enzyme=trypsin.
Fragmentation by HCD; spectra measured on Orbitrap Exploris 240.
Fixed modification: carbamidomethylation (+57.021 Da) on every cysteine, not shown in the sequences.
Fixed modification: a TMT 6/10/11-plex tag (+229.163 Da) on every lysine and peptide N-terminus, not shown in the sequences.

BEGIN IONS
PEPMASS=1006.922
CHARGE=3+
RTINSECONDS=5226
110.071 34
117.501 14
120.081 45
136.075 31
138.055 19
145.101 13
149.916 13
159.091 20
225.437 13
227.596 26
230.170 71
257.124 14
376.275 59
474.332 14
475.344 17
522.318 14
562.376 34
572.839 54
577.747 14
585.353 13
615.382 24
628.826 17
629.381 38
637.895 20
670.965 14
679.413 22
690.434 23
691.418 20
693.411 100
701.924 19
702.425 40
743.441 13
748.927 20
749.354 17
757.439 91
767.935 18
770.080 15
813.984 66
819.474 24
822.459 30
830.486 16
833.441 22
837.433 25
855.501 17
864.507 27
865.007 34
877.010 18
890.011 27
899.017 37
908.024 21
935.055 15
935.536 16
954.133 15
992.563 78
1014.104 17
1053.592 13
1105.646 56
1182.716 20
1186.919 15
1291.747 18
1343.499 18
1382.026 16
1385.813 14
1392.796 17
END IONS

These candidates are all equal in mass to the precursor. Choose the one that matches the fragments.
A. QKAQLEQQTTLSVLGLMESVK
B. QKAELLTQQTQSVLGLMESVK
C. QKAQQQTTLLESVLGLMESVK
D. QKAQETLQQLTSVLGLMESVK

Best fit: D
Matches among the b and y ions: 13 for A, 12 for B, 13 for C and 20 for D.

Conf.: 0.99
Fragment ions: 230.170 [tag ion] | 257.124 [internal-QQ] | 376.275 [y1] | 475.344 [y2] | 522.318 [b5++] | 562.376 [y3] | 572.839 [b6++] | 629.381 [b7++] | 691.418 [y4] | 693.411 [b8++] | 748.927 [b9-NH3++] | 757.439 [b9++] | 813.984 [b10++] | 822.459 [y5] | 855.501 [b11-H2O++] | 864.507 [b11++] | 865.007 [b11++ isotope] | 899.017 [b12-H2O++] | 908.024 [b12++] | 935.536 [y6] | 992.563 [y7] | 1014.104 [b14++] | 1105.646 [y8] | 1291.747 [y10] | 1385.813 [b8] | 1392.796 [y11]